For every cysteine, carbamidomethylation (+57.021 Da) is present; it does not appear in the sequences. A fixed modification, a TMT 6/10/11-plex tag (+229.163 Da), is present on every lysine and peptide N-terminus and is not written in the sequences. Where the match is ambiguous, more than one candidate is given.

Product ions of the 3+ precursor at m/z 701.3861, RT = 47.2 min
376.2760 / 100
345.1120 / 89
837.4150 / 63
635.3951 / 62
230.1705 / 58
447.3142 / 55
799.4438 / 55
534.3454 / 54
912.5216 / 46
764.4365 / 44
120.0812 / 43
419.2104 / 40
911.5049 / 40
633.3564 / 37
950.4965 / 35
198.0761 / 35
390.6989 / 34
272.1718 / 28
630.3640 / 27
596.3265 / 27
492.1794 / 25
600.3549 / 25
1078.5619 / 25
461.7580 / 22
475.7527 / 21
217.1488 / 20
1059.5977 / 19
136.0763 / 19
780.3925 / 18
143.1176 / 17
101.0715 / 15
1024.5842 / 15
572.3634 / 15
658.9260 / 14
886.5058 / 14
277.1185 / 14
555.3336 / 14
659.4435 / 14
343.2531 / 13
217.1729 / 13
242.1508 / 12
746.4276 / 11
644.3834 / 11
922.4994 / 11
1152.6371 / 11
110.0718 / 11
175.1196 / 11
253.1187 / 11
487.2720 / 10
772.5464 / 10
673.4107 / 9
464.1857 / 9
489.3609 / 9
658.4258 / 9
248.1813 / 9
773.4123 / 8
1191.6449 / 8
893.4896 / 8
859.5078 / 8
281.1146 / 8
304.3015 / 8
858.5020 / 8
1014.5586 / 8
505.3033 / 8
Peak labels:
mz,ion
376.2760,y1 +K
447.3142,y2 +A
534.3454,y3 +S
635.3951,y4 +T
764.4365,y5 +E
911.5049,y6 +F
1024.5842,y7 +L
1152.6371,y8 +Q
505.3033,b3 +FAG
633.3564,b4 +Q
780.3925,b5 +M[+15.9949]
837.4150,b6 +G
950.4965,b7 +I
1078.5619,b8 +Q
1191.6449,b9 +L
746.4276,y5-H2O
893.4896,y6-H2O
773.4123,b6-CH4SO
886.5058,b7-CH4SO
1014.5586,b8-CH4SO
922.4994,a7
242.1508,int. IQ
277.1185,int. FE
101.0715,imm. Q
120.0812,imm. F
230.1705,cleaved tag
Peptide: FAGQM[+15.9949]GIQLFETSAK (0.99)
Modified residues: oxidation on M5 | Formula: C89[13C]8H154N20[15N]2O27S | Theoretical neutral mass: 2101.1284 Da | Backbone bonds with an ion: 12 of 14 | From protein: Ras-related protein Rab-35 (Rab35, Q5U316) | Residues: 138-152 | Protein's organism: Rattus norvegicus | Observed mass: 2101.136 Da

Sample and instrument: The sample derives from Rattus norvegicus. Peptides were generated by digestion with trypsin. Fragmentation by HCD; spectra measured on Q Exactive HF.